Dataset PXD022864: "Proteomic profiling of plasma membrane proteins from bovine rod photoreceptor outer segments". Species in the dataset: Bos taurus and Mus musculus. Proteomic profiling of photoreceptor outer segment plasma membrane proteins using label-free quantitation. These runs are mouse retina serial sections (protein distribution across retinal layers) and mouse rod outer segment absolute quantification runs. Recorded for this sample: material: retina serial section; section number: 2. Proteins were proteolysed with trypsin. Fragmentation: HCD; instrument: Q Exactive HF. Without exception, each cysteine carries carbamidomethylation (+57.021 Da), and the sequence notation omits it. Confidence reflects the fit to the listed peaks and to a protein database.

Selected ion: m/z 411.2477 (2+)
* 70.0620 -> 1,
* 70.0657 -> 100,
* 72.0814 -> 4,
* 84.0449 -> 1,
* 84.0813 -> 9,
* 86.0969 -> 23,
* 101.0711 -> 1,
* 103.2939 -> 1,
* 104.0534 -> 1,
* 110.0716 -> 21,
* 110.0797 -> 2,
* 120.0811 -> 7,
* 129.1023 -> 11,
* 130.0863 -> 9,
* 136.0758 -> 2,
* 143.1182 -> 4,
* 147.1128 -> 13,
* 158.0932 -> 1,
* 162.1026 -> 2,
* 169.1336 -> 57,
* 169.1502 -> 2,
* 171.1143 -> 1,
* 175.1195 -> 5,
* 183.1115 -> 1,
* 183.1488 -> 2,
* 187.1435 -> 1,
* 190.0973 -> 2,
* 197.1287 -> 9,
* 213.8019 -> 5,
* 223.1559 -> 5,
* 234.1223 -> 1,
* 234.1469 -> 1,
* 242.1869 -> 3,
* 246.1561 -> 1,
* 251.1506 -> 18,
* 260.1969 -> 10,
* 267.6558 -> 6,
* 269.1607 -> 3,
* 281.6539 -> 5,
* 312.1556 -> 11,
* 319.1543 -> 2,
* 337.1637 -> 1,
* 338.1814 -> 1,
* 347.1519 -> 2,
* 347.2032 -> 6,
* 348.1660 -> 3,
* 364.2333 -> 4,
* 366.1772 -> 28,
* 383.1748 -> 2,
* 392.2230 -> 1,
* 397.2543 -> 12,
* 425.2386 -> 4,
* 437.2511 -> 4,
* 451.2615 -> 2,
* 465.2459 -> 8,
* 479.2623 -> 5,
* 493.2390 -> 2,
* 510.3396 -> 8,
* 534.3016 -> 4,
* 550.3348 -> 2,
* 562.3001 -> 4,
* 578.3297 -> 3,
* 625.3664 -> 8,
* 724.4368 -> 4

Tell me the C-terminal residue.
Residue: lysine (K).

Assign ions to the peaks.
mz,ion
147.1128,y1 +K
260.1969,y2 +L
397.2543,y3 +H
510.3396,y4 +L
625.3664,y5 +D
724.4368,y6 +V
197.1287,b2 +PV
312.1556,b3 +D
425.2386,b4 +L
562.3001,b5 +H
281.6539,b5^2
129.1023,y1-H2O
130.0863,y1-NH3
242.1869,y2-H2O
169.1336,a2
534.3016,a5
223.1559,int(LH-CO)
251.1506,int(LH)
364.2333,int(LHL)
366.1772,int(DLH)
465.2459,int(VDLH)
479.2623,int(DLHL)
70.0657,Imm-P
72.0814,Imm-V
84.0813,Imm-K-NH3
86.0969,Imm-L/I
110.0716,Imm-H

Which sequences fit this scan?
  PVDLHLK | almost certain, 99%